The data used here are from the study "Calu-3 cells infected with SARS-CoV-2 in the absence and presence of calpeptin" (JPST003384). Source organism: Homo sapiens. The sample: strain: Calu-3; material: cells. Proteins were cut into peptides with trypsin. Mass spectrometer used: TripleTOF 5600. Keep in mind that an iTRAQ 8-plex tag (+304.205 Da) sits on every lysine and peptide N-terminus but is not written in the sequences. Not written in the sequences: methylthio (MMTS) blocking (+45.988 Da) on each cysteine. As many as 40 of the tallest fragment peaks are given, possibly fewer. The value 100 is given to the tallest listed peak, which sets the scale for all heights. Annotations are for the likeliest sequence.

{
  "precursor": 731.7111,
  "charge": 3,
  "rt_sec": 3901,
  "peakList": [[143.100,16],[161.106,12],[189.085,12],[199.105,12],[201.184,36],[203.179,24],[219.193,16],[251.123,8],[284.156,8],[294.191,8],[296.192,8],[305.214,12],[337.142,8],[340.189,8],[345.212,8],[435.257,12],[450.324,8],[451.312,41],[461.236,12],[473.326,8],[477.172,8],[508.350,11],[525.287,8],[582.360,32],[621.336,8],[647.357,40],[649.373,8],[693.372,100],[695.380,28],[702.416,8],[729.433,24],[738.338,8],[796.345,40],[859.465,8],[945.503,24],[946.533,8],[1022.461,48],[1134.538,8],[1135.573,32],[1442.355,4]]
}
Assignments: 305.214 [intact tag], 340.189 [internal PEL], 451.312 [y1], 582.360 [y2], 647.357 [b3], 729.433 [y3], 945.503 [y5], 1022.461 [b6]
Peptide call: NLDCPELISEFMK
Conf.: near certain, 99%
Mods: only the fixed ones | Bonds covered: 6 of 12 | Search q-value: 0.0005 | Precursor neutral mass: 2192.111 Da